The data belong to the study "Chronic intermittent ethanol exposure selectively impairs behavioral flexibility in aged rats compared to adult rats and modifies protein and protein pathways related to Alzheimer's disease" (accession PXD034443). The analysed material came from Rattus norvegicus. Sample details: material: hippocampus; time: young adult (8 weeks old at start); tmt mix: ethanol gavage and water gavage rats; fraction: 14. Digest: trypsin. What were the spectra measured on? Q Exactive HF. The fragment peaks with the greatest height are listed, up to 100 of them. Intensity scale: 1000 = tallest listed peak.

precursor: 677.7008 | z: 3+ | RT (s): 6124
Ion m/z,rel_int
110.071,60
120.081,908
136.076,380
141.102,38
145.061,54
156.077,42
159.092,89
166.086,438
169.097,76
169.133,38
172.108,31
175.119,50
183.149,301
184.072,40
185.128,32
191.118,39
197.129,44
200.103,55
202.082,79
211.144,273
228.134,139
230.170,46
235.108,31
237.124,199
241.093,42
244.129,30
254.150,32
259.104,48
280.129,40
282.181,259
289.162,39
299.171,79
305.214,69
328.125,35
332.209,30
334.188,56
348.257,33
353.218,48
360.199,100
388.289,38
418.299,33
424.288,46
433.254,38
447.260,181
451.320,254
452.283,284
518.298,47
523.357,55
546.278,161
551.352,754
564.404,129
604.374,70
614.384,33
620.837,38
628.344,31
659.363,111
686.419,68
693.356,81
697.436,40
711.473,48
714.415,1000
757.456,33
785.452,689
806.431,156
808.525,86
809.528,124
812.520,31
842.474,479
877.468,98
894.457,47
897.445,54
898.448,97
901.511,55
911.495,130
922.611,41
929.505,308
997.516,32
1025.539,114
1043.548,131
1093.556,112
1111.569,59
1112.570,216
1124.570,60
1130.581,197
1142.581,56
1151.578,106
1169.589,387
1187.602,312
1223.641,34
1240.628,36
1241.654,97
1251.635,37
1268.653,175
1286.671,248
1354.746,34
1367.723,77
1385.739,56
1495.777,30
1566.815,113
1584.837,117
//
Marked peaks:
120.081	F immonium
136.076	Y immonium
141.102	internal-AP-CO
145.061	internal-GS
166.086	y(1)+
169.097	internal-AP
172.108	internal-QA-CO
183.149	internal-PL-CO
184.072	internal-SN-H2O
185.128	internal-LA
200.103	internal-QA
202.082	internal-SN
211.144	internal-PL
228.134	internal-VQ
235.108	internal-YA
237.124	y(2)+
241.093	internal-GSN-H2O
244.129	internal-SGV
259.104	internal-GSN
282.181	internal-APL
299.171	internal-VQA
305.214	intact tag
353.218	internal-APLA
424.288	a(1)+
447.260	y(4)+
452.283	b(1)+
518.298	y(5)+
523.357	a(2)+
551.352	b(2)+
686.419	a(3)+
714.415	b(3)+
757.456	a(4)+
785.452	b(4)+
842.474	b(5)+
901.511	y(9)+
911.495	b(6)-H2O+
929.505	b(6)+
1025.539	b(7)-H2O+
1043.548	b(7)+
1112.570	b(8)-H2O+
1130.581	b(8)+
1169.589	b(9)-H2O+
1187.602	b(9)+
1268.653	b(10)-H2O+
1286.671	b(10)+
1367.723	b(11)-H2O+
1385.739	b(11)+
1495.777	b(12)-H2O+
1566.815	b(13)-H2O+
1584.837	b(13)+
Likeliest peptide: [+304.2071]-FVYAGSNSGVVQAPLAF (confidence 0.99)
Monoisotopic mass: 2030.0798 Da | Error: +0.4 ppm | Intensity explained: 75% | Backbone bonds with an ion: 15 of 16 | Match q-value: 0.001 | Peptide ends: one end was not made by the enzyme